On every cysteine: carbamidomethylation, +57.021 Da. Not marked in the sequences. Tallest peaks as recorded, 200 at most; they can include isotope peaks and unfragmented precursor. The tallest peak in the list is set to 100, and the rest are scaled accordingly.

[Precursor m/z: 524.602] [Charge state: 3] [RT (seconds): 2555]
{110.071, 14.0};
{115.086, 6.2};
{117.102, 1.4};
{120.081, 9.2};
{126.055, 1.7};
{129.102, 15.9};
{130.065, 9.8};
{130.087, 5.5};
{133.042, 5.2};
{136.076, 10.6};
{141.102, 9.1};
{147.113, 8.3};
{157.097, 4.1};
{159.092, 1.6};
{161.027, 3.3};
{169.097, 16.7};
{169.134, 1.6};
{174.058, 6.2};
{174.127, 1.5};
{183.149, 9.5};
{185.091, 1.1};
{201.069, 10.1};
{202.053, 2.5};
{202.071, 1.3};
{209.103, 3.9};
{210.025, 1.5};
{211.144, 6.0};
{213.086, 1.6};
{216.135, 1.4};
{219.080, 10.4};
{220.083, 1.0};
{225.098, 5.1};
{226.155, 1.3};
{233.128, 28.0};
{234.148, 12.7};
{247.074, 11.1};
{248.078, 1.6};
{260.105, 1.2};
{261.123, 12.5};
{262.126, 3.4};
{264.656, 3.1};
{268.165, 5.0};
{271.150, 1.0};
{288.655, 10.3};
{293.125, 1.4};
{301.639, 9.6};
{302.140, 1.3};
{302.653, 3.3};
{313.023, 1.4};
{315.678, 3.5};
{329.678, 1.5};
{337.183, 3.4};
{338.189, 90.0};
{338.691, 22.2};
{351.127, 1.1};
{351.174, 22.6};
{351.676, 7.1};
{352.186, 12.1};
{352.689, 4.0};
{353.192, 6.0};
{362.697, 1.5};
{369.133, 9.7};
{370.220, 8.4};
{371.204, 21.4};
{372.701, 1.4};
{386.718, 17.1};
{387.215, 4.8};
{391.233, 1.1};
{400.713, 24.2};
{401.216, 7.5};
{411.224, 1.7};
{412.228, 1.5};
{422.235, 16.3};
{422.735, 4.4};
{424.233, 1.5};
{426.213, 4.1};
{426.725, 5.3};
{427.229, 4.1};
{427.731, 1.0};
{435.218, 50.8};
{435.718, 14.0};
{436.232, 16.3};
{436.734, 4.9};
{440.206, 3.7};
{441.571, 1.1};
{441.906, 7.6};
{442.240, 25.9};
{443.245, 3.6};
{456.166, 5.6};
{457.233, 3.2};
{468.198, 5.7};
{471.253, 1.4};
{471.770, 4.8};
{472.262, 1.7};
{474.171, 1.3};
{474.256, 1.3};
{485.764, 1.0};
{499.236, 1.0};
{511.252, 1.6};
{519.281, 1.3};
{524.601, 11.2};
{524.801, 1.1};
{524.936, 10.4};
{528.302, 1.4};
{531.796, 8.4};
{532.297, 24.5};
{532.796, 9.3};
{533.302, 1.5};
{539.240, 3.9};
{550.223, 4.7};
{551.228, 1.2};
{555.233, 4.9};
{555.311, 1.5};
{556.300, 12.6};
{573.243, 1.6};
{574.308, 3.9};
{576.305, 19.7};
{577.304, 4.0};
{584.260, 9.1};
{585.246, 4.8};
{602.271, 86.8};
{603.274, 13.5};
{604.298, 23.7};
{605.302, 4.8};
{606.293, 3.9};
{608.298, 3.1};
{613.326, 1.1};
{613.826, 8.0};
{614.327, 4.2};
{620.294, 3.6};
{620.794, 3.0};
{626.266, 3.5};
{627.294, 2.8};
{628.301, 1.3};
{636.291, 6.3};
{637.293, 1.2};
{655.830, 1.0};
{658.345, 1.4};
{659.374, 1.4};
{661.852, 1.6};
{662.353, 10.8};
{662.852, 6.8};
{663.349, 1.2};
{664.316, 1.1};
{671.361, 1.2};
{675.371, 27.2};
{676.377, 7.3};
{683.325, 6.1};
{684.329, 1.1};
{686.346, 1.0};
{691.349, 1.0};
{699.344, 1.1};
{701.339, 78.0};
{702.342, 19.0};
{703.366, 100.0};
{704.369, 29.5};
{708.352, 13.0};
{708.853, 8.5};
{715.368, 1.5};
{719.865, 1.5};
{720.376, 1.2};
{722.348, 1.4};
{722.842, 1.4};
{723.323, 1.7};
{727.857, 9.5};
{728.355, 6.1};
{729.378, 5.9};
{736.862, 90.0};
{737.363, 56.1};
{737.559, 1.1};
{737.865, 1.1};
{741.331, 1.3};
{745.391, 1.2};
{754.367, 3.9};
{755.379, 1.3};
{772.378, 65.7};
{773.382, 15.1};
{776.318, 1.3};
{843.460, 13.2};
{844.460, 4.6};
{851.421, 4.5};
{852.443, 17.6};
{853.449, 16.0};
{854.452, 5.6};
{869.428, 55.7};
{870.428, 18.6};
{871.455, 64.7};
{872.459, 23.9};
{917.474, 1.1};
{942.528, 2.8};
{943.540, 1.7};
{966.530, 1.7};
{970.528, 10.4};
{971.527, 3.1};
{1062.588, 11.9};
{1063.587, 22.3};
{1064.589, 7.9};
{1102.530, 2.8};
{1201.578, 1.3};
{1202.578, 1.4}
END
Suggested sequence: VGGRWFPAVCAHSK - 0.99
Molecular formula: C71H106N22O17S | Bond coverage: 12 of 13 | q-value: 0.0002 | Protein match: Double-stranded RNA-specific adenosine deaminase (ADAR, P55265) | Position in protein: 764-777
Annotation: 147.113: y_1, 234.148: y_2, 371.204: y_3, 442.240: y_4, 602.271: y_5, 301.639: y_5++, 701.339: y_6, 351.174: y_6++, 772.378: y_7, 869.428: y_8, 435.218: y_8++, 1202.578: y_10, 708.352: y_12++, 736.862: y_13++, 157.097: b_2, 370.220: b_4, 556.300: b_5, 703.366: b_6, 352.186: b_6++, 400.713: b_7++, 871.455: b_8, 436.232: b_8++, 970.528: b_9, 485.764: b_9++, 130.087: y_1-NH3, 216.135: y_2-H2O, 353.192: y_3-H2O, 424.233: y_4-H2O, 584.260: y_5-H2O, 585.246: y_5-NH3, 293.125: y_5-NH3++, 683.325: y_6-H2O, 754.367: y_7-H2O, 851.421: y_8-H2O, 426.213: y_8-H2O++, 699.344: y_12-H2O++, 727.857: y_13-H2O++, 686.346: b_6-NH3, 129.102: a_2, 528.302: a_5, 675.371: a_6, 843.460: a_8, 942.528: a_9, 524.601: precursor+++, 141.102: PA-CO internal, 169.097: PA internal, 209.103: AH internal, 225.098: HS internal, 260.105: VC internal, 268.165: PAV internal, 271.150: GGR internal, 369.133: CAH internal, 456.166: CAHS internal, 457.233: GGRW internal, 468.198: VCAH internal, 499.236: PAVCA internal, 636.291: PAVCAH internal, 110.071: immonium H, 120.081: immonium F, 133.042: immonium C(cam), 159.092: immonium W, 302.140: y_5++ 13C, 351.676: y_6++ 13C, 352.689: b_6++ 13C, 401.216: b_7++ 13C, 435.718: y_8++ 13C, 436.734: b_8++ 13C, 443.245: y_4 13C, 524.936: precursor+++ 13C, 603.274: y_5 13C, 637.293: PAVCAH internal 13C, 676.377: a_6 13C, 684.329: y_6-H2O 13C, 702.342: y_6 13C, 704.369: b_6 13C, 708.853: y_12++ 13C, 728.355: y_13-H2O++ 13C, 737.363: y_13++ 13C, 737.865: y_13++ 13C2, 773.382: y_7 13C, 844.460: a_8 13C, 870.428: y_8 13C, 872.459: b_8 13C, 971.527: b_9 13C

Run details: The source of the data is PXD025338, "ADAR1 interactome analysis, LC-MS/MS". The origin of the sample is Homo sapiens. The sample: strain: HEK-293T; material: cells. Peptides were produced with trypsin as the protease. Which instrument and fragmentation? Q Exactive and HCD.